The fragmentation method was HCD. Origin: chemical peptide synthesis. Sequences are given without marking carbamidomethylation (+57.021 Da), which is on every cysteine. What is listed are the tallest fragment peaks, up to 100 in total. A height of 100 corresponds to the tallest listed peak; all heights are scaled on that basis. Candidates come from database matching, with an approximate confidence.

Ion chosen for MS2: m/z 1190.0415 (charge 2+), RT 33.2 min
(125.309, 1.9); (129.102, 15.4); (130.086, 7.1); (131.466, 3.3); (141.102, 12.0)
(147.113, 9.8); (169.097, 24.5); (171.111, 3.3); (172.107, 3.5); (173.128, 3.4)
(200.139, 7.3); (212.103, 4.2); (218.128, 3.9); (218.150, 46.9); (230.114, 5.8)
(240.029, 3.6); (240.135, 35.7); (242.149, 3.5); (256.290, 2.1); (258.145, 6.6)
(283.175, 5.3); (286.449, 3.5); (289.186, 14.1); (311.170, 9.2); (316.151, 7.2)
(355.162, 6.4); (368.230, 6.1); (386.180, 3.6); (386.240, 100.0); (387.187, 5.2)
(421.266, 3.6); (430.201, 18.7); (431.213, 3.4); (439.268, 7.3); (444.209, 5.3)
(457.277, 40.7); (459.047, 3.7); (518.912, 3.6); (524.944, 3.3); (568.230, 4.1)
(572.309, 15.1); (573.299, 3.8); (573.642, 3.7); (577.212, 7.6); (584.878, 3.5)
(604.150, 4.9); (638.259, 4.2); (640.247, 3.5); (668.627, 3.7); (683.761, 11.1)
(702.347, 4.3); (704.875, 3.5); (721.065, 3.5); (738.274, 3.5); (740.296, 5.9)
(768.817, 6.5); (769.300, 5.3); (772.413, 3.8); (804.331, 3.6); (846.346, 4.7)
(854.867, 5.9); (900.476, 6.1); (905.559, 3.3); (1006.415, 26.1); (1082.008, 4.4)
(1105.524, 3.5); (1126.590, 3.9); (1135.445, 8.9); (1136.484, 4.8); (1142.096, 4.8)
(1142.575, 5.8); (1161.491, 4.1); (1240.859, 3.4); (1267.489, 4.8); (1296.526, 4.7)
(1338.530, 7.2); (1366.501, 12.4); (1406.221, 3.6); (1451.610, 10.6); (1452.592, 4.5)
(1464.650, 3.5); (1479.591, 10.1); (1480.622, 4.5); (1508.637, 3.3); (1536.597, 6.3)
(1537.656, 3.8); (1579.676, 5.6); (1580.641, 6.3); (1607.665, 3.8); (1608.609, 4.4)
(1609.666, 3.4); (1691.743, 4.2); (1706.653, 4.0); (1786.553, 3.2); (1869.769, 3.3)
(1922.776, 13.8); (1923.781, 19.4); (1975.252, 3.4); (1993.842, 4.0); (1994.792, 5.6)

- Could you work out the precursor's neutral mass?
  2378.068 Da; that is (m/z − 1.00728) times 2.

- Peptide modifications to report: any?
  No, nothing to report.

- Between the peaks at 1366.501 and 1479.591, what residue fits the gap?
  The residue matching the gap of 113.090 is leucine or isoleucine (L/I), residue mass 113.084.

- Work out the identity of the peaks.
  y1-H2O (129.102); y1-NH3 (130.086); int AP-CO (141.102); y1 (147.113); int AP (169.097); int LG (171.111); y2-H2O (200.139); int GAT-H2O (212.103); y2 (218.150); int GAT (230.114); int APA (240.135); int ALG (242.149); y3 (289.186); int APAA (311.170); int TVD (316.151); int DAPA (355.162); y4-H2O (368.230); y4 (386.240); int ATVD (387.187); b4 (430.201); y5 (457.277); y6 (572.309); b12^2 (683.761); b13^2 (740.296); b14^2 (768.817); y8 (772.413); b15^2 (804.331); b16-NH3^2 (846.346); b16^2 (854.867); y10 (900.476); b9 (1006.415); y21^2 (1082.008); b10 (1135.445); b12 (1366.501); a13 (1451.610); b13 (1479.591); b14 (1536.597); b15 (1607.665); b18 (1922.776); b18 13C (1923.781); b19 (1993.842)

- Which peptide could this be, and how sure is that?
  SEGRPFGCDECALGATVDAPAAK
Confidence: 99%

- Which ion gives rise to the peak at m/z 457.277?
  Ion: y5. m/z: 457.277. Corresponds to the last 5 residues (APAAK), charge 1+.

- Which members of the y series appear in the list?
  y1, y2, y3, y4, y5, y6, y8, y10 and y21.

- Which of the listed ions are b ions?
  b4, b9, b10, b12, b13, b14, b15, b16, b18 and b19.